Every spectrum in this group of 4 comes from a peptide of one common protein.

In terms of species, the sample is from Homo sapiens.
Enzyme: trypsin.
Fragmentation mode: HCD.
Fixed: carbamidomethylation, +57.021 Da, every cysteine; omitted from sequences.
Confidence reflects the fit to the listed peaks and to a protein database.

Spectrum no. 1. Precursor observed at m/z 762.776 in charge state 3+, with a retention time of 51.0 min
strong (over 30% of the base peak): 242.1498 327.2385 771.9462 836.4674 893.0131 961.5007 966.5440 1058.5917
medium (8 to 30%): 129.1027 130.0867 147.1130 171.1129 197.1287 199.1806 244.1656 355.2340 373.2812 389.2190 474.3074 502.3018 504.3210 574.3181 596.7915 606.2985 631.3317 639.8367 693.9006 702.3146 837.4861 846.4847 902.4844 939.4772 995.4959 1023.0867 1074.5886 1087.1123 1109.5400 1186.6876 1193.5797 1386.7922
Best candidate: LGAIFLEGVTVKGVTQVTTQPK (near certain)
What each peak is:
129.1027 y1-H2O
130.0867 y1-NH3
147.1130 y1
171.1129 b2
242.1498 b3
244.1656 y2
327.2385 a4
355.2340 b4
389.2190 internal GAIF
474.3074 a5
502.3018 b5
574.3181 y5
693.9006 y13^2
771.9462 y15^2
836.4674 y16^2
893.0131 y17^2
966.5440 y18^2
1023.0867 y19^2
1058.5917 y10
1087.1123 y21^2
1186.6876 y11
1386.7922 y13

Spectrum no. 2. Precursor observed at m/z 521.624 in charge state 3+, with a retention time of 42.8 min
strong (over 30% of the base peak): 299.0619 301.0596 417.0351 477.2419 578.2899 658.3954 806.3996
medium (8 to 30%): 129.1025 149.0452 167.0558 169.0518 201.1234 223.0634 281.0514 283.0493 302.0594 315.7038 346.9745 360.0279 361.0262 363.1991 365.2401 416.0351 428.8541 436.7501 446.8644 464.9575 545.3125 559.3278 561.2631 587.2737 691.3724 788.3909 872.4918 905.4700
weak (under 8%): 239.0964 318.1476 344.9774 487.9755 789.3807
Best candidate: VKM(ox)GLLVDLTNTSR (near certain)
What each peak is:
318.1476 internal M(ox)GL
363.1991 y3
436.7501 b8^2
477.2419 y4
545.3125 b5
561.2631 y5-NH3
578.2899 y5
658.3954 b6
691.3724 y6
788.3909 y7-H2O
789.3807 y7-NH3
806.3996 y7
872.4918 b8
905.4700 y8

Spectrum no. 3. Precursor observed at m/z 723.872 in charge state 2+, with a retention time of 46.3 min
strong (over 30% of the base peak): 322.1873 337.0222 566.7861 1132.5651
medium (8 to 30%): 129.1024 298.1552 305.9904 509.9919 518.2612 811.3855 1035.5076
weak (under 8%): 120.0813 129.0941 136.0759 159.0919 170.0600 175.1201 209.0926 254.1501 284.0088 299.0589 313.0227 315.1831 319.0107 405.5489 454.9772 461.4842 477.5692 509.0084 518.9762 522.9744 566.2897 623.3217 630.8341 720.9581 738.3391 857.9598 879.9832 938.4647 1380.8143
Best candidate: WKPPSLN(deam)SVDFR (near certain)
What each peak is:
120.0813 immonium F
159.0919 immonium W
175.1201 y1
298.1552 b2-NH3
315.1831 b2
322.1873 y2
518.2612 y9^2
566.7861 y10^2
623.3217 y5
630.8341 y11^2
738.3391 y6
938.4647 y8
1035.5076 y9
1132.5651 y10

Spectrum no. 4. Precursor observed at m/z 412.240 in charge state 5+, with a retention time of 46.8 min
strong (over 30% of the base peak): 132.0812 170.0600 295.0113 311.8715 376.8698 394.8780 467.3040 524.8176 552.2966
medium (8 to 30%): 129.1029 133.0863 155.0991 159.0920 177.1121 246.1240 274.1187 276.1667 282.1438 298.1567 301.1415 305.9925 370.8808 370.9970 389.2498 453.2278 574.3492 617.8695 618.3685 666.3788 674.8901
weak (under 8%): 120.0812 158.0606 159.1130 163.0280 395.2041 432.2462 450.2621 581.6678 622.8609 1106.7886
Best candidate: WKPPSLNSVDFRLKITR (near certain)
What each peak is:
120.0812 immonium F
159.0920 immonium W
276.1667 y2
282.1438 internal PPS
298.1567 b2-NH3
311.8715 y7^3
389.2498 y3
395.2041 b3-NH3
450.2621 y11^3
467.3040 y7^2
524.8176 y8^2
574.3492 y9^2
581.6678 y15^3
617.8695 y10^2
618.3685 y10^2 iso1
666.3788 y11-NH3^2
674.8901 y11^2

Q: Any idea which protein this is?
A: mRNA-capping enzyme (RNGTT, O60942).

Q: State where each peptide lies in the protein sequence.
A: VKMGLLVDLTNTSR (59-72), LGAIFLEGVTVKGVTQVTTQPK (228-249), WKPPSLNSVDFR (459-470), WKPPSLNSVDFRLKITR (459-475).

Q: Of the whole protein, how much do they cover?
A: Covered: 53 of 597 residues = 9%.